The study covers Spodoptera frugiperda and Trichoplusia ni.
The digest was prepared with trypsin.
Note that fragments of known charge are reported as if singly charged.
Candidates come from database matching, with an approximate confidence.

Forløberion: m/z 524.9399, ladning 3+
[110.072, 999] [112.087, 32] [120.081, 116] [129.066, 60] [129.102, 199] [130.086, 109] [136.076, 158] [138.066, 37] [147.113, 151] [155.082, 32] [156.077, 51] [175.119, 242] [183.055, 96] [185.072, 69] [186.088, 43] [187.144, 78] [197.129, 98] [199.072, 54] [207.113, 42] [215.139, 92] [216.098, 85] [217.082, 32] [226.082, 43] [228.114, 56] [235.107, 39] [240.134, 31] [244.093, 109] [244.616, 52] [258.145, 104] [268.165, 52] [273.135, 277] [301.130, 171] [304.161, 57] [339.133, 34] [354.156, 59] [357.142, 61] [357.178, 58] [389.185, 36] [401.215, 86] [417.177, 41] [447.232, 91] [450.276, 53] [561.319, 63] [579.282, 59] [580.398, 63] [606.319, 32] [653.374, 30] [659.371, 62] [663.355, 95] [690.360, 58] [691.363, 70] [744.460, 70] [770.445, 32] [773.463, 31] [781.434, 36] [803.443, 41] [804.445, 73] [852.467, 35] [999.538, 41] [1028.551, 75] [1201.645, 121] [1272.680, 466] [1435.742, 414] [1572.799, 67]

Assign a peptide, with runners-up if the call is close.
1. HYAGQFAQLRPER (prob. 0.99)

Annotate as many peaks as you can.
[(175.119, "y1"), (304.161, "y2"), (401.215, "y3"), (1201.645, "y10"), (1272.680, "y11"), (1435.742, "y12"), (301.130, "b2"), (653.374, "y5-NH3"), (781.434, "y6-NH3"), (852.467, "y7-NH3"), (999.538, "y8-NH3"), (354.156, "b3-H2O"), (273.135, "a2"), (1572.799, "prec"), (129.066, "internal AG"), (186.088, "internal GQ"), (207.113, "internal YA-CO"), (235.107, "internal YA"), (110.072, "imm(H)"), (112.087, "imm(R-NH3)"), (120.081, "imm(F)"), (136.076, "imm(Y)")]

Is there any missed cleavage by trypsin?
Zero missed sites.